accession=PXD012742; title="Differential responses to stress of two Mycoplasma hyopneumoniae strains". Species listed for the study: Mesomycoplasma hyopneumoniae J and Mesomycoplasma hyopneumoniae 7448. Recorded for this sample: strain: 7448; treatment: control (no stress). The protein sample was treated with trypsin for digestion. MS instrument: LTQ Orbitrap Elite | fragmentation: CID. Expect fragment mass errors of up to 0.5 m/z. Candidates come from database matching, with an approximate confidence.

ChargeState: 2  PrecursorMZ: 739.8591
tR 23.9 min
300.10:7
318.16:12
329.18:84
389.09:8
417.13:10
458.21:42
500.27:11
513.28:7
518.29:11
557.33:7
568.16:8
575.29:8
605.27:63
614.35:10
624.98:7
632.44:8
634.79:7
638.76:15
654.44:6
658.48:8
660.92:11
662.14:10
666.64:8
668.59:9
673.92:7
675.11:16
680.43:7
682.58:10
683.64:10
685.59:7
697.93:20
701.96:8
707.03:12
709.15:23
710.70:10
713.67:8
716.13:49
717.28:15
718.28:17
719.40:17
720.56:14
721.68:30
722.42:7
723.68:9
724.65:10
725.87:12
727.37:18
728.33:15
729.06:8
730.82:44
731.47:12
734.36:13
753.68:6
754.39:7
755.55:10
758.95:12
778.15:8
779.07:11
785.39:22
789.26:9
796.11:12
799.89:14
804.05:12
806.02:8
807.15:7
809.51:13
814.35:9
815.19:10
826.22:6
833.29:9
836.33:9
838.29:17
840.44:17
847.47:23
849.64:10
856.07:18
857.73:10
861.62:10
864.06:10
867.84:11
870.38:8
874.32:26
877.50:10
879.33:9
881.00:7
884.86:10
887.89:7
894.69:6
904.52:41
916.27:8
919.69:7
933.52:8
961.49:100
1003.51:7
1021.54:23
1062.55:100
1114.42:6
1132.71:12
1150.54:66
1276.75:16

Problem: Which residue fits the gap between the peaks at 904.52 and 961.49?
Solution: Difference 56.97, in line with glycine (G) (residue mass 57.02).

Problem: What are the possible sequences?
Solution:
  TTDVTGGIEFEPGR - 99%

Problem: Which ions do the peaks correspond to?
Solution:
300.10 b3-H2O
318.16 b3
329.18 y3
417.13 b4
458.21 y4
500.27 b5-H2O
518.29 b5
557.33 b6-H2O
575.29 b6
605.27 y5
614.35 b7-H2O
632.44 b7
680.43 y13-H2O^2+
727.37 b8-H2O
730.82 precursor-H2O^2+
734.36 y6
847.47 y7
904.52 y8
961.49 y9
1003.51 b10-H2O
1021.54 b10
1062.55 y10
1150.54 b11
1276.75 y12

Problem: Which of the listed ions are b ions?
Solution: b3, b4, b5, b6, b7, b10 and b11.

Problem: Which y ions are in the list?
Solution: y3, y4, y5, y6, y7, y8, y9, y10 and y12.

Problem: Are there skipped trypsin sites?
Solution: No site was missed.

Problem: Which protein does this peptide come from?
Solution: Elongation factor Tu (tuf, Q4A9G1, Mesomycoplasma hyopneumoniae), residues 343 to 356.